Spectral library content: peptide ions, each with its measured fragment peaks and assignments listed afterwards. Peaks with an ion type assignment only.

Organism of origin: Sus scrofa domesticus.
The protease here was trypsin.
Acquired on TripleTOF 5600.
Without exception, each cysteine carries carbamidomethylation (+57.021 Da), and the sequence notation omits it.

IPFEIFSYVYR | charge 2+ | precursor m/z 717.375
120.080=0.28 <immonium F>
175.118=0.09 <y1+>
183.149=0.05 <a2+>
211.145=0.18 <b2+>
358.215=0.08 <b3+>
374.173=0.72 <int. PFE>
459.258=0.09 <a4+>
487.256=0.41 <b4+>
600.318=0.24 <y4+>
660.840=0.12 <y10++>
687.351=0.62 <y5+>
817.400=0.07 <y6-NH3+>
834.411=1.00 <y6+>
947.500=0.36 <y7+>
1058.545=0.07 <y8-H2O+>
1059.526=0.08 <y8-NH3+>
1076.542=0.59 <y8+>
1223.610=0.50 <y9+>
1320.679=0.07 <y10+>
Estimated probability: 0.99

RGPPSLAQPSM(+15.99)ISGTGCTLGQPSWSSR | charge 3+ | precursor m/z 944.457
262.087=0.04 <int. CT>
262.154=0.04 <y2+>
332.159=0.04 <y3-NH3+>
349.184=0.09 <y3+>
404.221=0.03 <b8++>
495.276=0.05 <b5+>
535.259=0.05 <y4+>
560.774=0.04 <b11-H2O++>
569.796=0.04 <b11++>
608.351=0.09 <b6+>
622.283=0.07 <y5+>
651.392=0.08 <a7+>
679.391=0.15 <b7+>
702.329=0.07 <y6-NH3+>
719.345=0.83 <y6+>
807.447=1.00 <b8+>
847.405=0.08 <y7+>
887.400=0.06 <y8-NH3+>
904.424=0.47 <y8+>
991.532=0.14 <b10+>
999.513=0.05 <y9-H2O+>
1017.505=0.26 <y9+>
1118.553=0.24 <y10+>
1138.567=0.10 <b11+>
1251.642=0.14 <b12+>
1278.602=0.10 <y11+>
1310.692=0.04 <a13+>
1335.601=0.17 <y12+>
1338.687=0.07 <b13+>
1395.706=0.04 <b14+>
1436.637=0.10 <y13+>
1493.692=0.14 <y14+>
Estimated probability: 0.99

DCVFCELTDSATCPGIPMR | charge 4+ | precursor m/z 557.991
133.044=0.08 <immonium C(cam)>
175.118=0.06 <y1+>
217.080=0.03 <int. TD>
243.135=0.03 <int. EL>
244.074=0.03 <int. TC-H2O>
262.086=0.04 <int. TC>
276.065=0.20 <b2+>
286.103=0.06 <int. TDS-H2O>
290.081=0.06 <int. CE>
304.113=0.03 <int. TDS>
306.157=0.05 <y2+>
308.107=0.03 <int. FC>
315.109=0.05 <int. CPG>
375.134=0.24 <b3+>
386.182=0.13 <y3-NH3+>
403.213=1.00 <y3+>
494.210=0.03 <a4+>
516.291=0.10 <y4+>
522.203=0.06 <b4+>
573.317=0.17 <y5+>
670.372=0.11 <y6+>
682.231=0.07 <b5+>
793.256=0.03 <b6-H2O+>
811.269=0.27 <b6+>
830.404=0.23 <y7+>
906.354=0.03 <b7-H2O+>
924.344=0.04 <b7+>
931.454=0.15 <y8+>
1204.557=0.04 <y11+>
Estimated probability: 0.99

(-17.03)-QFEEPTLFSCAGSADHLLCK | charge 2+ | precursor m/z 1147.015
133.043=0.08 <immonium C(cam)>
231.114=0.17 <a2+>
307.148=0.26 <y2+>
348.194=0.08 <int. LFS>
388.152=0.24 <b3+>
420.229=0.16 <y3+>
517.187=0.25 <b4+>
533.302=0.20 <y4+>
670.366=0.21 <y5+>
697.288=0.25 <b6-H2O+>
715.307=0.17 <b6+>
785.407=0.21 <y6+>
810.378=0.09 <b7-H2O+>
856.440=0.08 <y7+>
888.923=0.46 <y16++>
1000.485=0.25 <y9+>
1071.521=0.17 <y10+>
1213.533=0.08 <y11-H2O+>
1231.560=0.26 <y11+>
1318.579=1.00 <y12+>
1420.601=0.13 <b13-NH3+>
1465.651=0.63 <y13+>
Estimated probability: 0.99